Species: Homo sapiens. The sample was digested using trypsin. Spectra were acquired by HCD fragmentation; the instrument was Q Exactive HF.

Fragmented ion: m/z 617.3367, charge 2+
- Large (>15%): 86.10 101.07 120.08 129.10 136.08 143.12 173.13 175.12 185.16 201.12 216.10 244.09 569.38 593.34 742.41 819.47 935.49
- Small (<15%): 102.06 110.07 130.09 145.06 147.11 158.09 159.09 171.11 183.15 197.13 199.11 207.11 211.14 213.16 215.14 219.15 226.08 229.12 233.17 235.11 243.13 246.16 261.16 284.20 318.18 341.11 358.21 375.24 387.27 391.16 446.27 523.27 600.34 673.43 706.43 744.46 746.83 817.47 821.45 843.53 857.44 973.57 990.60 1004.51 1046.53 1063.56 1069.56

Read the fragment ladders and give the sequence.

From precursor m/z 617.3367 and charge 2+, the neutral mass comes to 1232.659 Da.

y series, C-terminal end first, starting from the mass of water plus a proton (19.018):
y1 175.12: +156.10 = R
y2 246.16: +71.04 = A
y4 446.27: +200.11 = a gap that may be L/I + S, or T + V (this step gives no order)
y5 593.34: +147.07 = F
y6 706.43: +113.09 = L/I
y7 821.45: +115.02 = D
y8 935.49: +114.04 = N
y9 1063.56: +128.07 = Q
Gap from the last y ion to MH+: 170.11 = a gap that may be A + V, or G + L/I (this step gives no order)

These steps get as far as [gap 170.11]QNDLF[gap 200.11]AR, leaving the gaps open. Any L could be I.

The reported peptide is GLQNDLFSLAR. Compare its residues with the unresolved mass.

170.11 Da is GL, whose residues add up to 170.106.
200.11 Da is SL, whose residues add up to 200.116.
The whole peptide comes to 1232.651 Da, against 1232.659 measured.

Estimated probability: 99%
Ion assignments: 175.12 is y1, 246.16 is y2, 446.27 is y4, 593.34 is y5, 706.43 is y6, 821.45 is y7, 935.49 is y8, 1063.56 is y9, 171.11 is b2, 158.09 is y1-NH3, 1046.53 is y9-NH3, 523.27 is y9-H2O++, 143.12 is a2, 86.10 is imm(L/I), 101.07 is imm(Q), 120.08 is imm(F)